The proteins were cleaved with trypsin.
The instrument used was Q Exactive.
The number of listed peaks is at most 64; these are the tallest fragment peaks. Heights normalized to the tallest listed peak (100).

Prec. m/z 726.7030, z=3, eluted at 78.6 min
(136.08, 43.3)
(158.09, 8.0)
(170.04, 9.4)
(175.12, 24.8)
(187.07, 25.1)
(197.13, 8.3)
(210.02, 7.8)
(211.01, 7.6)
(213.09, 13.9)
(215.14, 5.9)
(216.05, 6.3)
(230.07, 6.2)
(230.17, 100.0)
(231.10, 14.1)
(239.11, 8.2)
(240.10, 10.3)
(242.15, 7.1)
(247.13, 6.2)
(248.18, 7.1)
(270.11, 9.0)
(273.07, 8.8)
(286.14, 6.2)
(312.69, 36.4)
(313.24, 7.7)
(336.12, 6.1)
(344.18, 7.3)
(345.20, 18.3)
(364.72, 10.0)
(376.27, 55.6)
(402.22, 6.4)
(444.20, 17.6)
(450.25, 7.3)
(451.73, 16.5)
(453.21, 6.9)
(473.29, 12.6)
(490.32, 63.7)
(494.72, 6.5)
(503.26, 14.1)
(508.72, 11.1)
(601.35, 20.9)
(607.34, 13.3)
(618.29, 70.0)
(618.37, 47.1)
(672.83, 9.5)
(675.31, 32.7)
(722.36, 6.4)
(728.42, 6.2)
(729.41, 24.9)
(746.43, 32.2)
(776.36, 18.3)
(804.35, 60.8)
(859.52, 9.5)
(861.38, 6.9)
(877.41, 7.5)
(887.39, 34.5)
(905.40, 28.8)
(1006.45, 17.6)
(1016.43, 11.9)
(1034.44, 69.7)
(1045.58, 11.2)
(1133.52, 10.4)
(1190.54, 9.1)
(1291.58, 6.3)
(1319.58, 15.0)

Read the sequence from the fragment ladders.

A neutral mass of 2177.087 Da follows from the precursor at m/z 726.7030 with charge 3+.

With water plus a proton (19.018) as the starting point, the y ladder from the C-terminus reads:
y1 376.27: +357.25 = K(+229.16)
y2 490.32: +114.05 = N
y3 618.37: +128.05 = Q
y4 746.43: +128.06 = Q
y5 859.52: +113.09 = L/I
y? 1045.58: +186.06 = maybe W, or A + D, or E + G; order not shown
Subtract the last y ion from the whole peptide (MH+): 1132.51 = an unresolved gap

b series (read from the N-terminus; start 1.007, a proton):
b1 345.20: +344.19 = D with the terminal +229.16
b2 402.22: +57.02 = G
b3 503.26: +101.04 = T
b4 618.29: +115.03 = D
b5 675.31: +57.02 = G
b6 804.35: +129.04 = E
b7 905.40: +101.05 = T
b8 1034.44: +129.04 = E
b9 1133.52: +99.08 = V
b10 1190.54: +57.02 = G
b11 1319.58: +129.04 = E

The peptide in the match is (tmt)-DGTDGETEVGEIQQNK(tmt), at 2177.085 Da by calculation. Caveat: nothing in these steps tells L from I.

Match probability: 99%
Assigned peaks: int. GE at 187.07 | int. ET-H2O at 213.09 | tag ion at 230.17 | int. ET at 231.10 | int. IQ at 242.15 | int. EVG at 286.14 | b1 at 345.20 | y1 at 376.27 | b2 at 402.22 | y2-NH3 at 473.29 | y2 at 490.32 | b3 at 503.26 | y3-NH3 at 601.35 | b4 at 618.29 | y3 at 618.37 | b5 at 675.31 | y4-H2O at 728.42 | y4-NH3 at 729.41 | y4 at 746.43 | a6 at 776.36 | b6 at 804.35 | y5 at 859.52 | a7 at 877.41 | b7-H2O at 887.39 | b7 at 905.40 | a8 at 1006.45 | b8-H2O at 1016.43 | b8 at 1034.44 | y7 at 1045.58 | b9 at 1133.52 | b10 at 1190.54 | a11 at 1291.58 | b11 at 1319.58